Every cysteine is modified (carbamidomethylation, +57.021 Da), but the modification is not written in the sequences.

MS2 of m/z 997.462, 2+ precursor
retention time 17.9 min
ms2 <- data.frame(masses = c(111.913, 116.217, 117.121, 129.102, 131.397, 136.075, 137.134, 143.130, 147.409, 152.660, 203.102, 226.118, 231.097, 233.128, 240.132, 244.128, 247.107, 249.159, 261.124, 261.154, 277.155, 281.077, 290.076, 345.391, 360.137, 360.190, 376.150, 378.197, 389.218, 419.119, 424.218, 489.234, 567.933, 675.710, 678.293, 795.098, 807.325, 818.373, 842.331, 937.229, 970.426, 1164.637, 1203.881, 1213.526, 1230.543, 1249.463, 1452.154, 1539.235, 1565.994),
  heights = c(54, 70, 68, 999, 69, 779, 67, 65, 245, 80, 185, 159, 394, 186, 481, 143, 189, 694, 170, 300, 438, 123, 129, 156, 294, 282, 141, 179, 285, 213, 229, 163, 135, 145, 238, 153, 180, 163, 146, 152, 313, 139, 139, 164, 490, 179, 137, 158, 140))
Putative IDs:
* IYTEEKPYKCEEYNK (secure, 99%)
Modified residues: only the fixed ones; Calculated monoisotopic mass: 1992.9139 Da; Matched intensity: 57%; Backbone bonds with an ion: 7 of 14; Neutral mass: 1992.909 Da; Order taken from the database: I1-Y2, E4-K6, P7-Y8, C10-E12, N14-K15
Labelled peaks:
- 129.10: y1-H2O
- 136.08: imm Y
- 244.13: y2-NH3
- 249.16: a2
- 261.15: y2
- 277.16: b2
- 360.14: TEE internal
- 360.19: b3-H2O
- 378.20: b3
- 389.22: KPY internal
- 419.12: CEE internal
- 424.22: y3
- 489.23: b4-H2O
- 678.29: PYKCE internal
- 842.33: y6
- 970.43: y7
- 1213.53: y9-NH3
- 1230.54: y9

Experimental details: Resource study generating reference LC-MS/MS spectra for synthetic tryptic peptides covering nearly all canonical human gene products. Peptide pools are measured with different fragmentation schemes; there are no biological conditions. Recorded for this sample: run type: standard. Fragmentation used: HCD. No biological sample was used; the peptides were synthesised.